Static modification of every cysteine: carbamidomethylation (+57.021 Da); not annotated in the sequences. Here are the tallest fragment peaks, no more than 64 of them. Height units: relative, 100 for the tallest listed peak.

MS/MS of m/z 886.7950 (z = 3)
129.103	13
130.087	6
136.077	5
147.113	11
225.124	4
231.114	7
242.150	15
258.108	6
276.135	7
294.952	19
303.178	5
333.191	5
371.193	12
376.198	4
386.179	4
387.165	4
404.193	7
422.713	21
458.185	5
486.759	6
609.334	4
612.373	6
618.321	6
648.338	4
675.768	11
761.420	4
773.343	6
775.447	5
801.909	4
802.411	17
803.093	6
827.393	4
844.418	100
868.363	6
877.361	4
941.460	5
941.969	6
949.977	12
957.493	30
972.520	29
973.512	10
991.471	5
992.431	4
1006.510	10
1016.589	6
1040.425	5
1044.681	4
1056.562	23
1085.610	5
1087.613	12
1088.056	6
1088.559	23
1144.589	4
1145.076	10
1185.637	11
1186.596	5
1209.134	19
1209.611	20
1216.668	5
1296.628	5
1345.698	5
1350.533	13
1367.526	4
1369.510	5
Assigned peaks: y3 at 376.198; y5 at 618.321; y7 at 844.418; y7^2+ at 422.713; y8 at 957.493; y9 at 1056.562; y19^2+ at 1145.076; b5 at 612.373; b6 at 775.447; b8 at 1016.589; b9 at 1087.613; b10 at 1216.668; b11 at 1345.698; b13^2+ at 801.909; y7-NH3 at 827.393; y11-NH3 at 1296.628; y11-H2O^2+ at 648.338; internal-LQE at 371.193; imm(Y) at 136.077
Top candidate: KLQEIYLQAEEQEVLPEELSNR (0.99)
Mods: none
Elemental formula: C116H188N30O41
Share of listed intensity explained: 41%
Taxon: Homo sapiens
Measured neutral mass: 2657.363 Da

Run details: In terms of species, the sample is from Homo sapiens. Fragmentation used: HCD.